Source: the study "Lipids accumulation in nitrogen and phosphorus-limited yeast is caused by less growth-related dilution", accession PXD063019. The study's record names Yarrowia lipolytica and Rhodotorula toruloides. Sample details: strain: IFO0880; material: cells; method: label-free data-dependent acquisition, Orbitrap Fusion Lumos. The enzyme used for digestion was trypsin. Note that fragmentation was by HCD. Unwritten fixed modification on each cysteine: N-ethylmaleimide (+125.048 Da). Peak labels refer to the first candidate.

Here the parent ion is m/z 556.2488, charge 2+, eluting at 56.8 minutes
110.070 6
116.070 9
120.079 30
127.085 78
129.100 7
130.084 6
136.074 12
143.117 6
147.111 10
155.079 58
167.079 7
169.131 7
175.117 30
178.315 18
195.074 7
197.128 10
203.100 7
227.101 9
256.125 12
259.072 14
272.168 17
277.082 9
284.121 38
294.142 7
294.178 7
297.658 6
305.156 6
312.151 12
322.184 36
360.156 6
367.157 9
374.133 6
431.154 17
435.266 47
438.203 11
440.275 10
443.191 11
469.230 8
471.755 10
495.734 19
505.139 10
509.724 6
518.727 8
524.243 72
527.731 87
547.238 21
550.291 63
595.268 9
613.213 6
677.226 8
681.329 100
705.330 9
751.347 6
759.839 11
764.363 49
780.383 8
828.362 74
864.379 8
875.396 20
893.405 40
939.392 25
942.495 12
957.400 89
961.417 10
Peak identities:
y1 +R 175.117
y2 +F 322.184
y3 +L 435.266
y4 +D 550.291
y5 +M 681.329
y6 +M(ox) 828.362
y7 +E 957.400
y8^2 +P 527.731
b2 +GP 155.079
b3 +E 284.121
b4 +M(ox) 431.154
y2-NH3 305.156
y6-CH4SO 764.363
y7-CH4SO 893.405
y7-H2O 939.392
y8-CH4SO^2 495.734
y8-H2O^2 518.727
b4-CH4SO 367.157
a2 127.085
a3 256.125
precursor-CH4SO^2 524.243
precursor-H2O^2 547.238
internal-PE 227.101
internal-EM(ox)-H2O 259.072
internal-EM(ox) 277.082
internal-MDL 360.156
internal-PEM(ox) 374.133
imm. F 120.079
Proposed peptides:
1. GPEM(ox)MDLFR: secure, 99%
Mods: oxidation on M4 | Formula: C47H74N12O15S2 | Explained intensity: 76% | Bond coverage: 8 of 8 | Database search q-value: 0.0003 | Observed mass: 1110.483 Da | Residues whose order the peaks leave open: none